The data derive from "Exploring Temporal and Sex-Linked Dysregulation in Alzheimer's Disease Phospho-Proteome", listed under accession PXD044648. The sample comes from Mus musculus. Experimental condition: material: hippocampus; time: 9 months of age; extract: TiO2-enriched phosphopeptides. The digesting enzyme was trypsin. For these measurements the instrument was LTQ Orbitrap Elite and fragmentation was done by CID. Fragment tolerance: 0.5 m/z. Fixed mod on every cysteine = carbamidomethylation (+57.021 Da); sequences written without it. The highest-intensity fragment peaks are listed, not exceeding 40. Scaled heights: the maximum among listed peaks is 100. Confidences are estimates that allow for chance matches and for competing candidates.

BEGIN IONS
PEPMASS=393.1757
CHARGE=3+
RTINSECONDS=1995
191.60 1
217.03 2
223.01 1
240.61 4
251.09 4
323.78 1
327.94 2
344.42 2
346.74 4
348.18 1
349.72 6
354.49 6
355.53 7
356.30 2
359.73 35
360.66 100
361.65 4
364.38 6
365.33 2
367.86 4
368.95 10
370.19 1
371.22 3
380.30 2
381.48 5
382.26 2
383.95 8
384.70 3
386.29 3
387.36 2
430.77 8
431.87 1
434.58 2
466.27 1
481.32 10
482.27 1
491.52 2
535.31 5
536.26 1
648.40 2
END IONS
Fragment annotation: 349.72 y6^2+, 380.30 b6-98^2+, 360.66 precursor-98^3+
Peptide call: RRS(ph)PS(ph)LSSK
Est. probability: 0.50
Alternatives: none
Neutral mass: 1176.505 Da